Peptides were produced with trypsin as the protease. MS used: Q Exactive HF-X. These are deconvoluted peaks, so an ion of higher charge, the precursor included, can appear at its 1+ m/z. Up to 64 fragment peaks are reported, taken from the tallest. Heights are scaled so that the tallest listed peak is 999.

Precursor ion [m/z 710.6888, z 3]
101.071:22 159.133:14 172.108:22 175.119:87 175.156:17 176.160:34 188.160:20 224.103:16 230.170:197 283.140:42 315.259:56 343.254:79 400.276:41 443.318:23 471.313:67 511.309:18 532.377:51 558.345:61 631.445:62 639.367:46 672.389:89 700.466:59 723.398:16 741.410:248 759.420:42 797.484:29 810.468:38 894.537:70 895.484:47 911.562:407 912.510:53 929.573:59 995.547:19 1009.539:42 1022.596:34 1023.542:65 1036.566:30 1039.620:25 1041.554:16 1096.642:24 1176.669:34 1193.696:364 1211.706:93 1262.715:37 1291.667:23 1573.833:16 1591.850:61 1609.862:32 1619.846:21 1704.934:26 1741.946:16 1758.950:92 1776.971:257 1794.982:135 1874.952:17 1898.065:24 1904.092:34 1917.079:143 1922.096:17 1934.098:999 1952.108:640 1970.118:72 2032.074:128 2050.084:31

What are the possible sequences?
{"(+229.16)-LGASNS(+79.97)PGQPNS(+79.97)VK(+229.16)R": "high"}

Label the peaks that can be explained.
175.119: y1 | 532.377: y2 | 631.445: y3 | 1009.539: y6 | 1291.667: y9 | 343.254: b1 | 400.276: b2 | 471.313: b3 | 558.345: b4 | 672.389: b5 | 700.466: y4-H3PO4 | 911.562: y6-H3PO4 | 1039.620: y7-H3PO4 | 1096.642: y8-H3PO4 | 1193.696: y9-H3PO4 | 741.410: b6-H3PO4 | 895.484: b8-H3PO4 | 1023.542: b9-H3PO4 | 315.259: a1 | 443.318: a3 | 283.140: PGQ internal | 101.071: imm. Q | 230.170: cleaved tag

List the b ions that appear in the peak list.
b1, b2, b3, b4 and b5.

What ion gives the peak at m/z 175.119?
m/z 175.119 is assigned as y1, that is, the last residue (R), charge 1+.

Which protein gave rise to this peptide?
RNA-binding protein 25 (RBM25, P49756), residues 672 to 686.

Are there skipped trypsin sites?
Yes, 1; the enzyme did not cut after K14.